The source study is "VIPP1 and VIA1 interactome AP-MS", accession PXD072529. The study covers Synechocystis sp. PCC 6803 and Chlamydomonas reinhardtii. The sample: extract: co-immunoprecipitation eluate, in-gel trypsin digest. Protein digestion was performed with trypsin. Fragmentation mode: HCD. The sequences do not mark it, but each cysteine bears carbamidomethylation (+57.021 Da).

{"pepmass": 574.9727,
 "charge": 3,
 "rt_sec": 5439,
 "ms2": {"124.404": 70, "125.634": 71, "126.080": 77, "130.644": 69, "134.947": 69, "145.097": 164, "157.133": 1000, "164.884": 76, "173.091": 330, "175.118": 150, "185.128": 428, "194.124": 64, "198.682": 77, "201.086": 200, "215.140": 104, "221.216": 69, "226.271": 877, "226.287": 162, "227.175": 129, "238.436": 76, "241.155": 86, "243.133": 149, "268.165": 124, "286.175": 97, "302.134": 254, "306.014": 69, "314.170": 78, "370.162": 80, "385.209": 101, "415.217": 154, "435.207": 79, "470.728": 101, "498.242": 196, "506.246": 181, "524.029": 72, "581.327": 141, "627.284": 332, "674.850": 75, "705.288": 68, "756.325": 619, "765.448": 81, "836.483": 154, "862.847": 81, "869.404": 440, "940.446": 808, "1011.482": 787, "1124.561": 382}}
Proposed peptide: ALTAELLAALEEGHER (confidence 99%)
Calculated monoisotopic mass: 1721.8948 Da; Precursor mass error: +0.8 ppm; Explained intensity: 78%; Bonds covered: 10 of 15; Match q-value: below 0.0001; From protein: Kinesin motor domain-containing protein (CHLRE_13g588600v5, A0A2K3D0X3); Location: 372-387; Taxon: Chlamydomonas reinhardtii; Neutral mass: 1721.896 Da; Stretches of unproven order: A1-L2, A4-L6, G13-E15
What each peak is:
ion	m/z
y1	175.118
y4	498.242
y5	627.284
y6	756.325
y7	869.404
y7^2	435.207
y8	940.446
y8^2	470.728
y9	1011.482
y9^2	506.246
y10	1124.561
b2	185.128
b3	286.175
y12-H2O^2	674.850
b3-H2O	268.165
b6-H2O	581.327
b8-H2O	765.448
b9-H2O	836.483
a2	157.133
internal TA-CO	145.097
internal TA	173.091
internal AE	201.086
internal LT	215.140
internal LL	227.175
internal EL	243.133
internal TAE	302.134
internal AEL	314.170
internal AALE	385.209
internal LTAE	415.217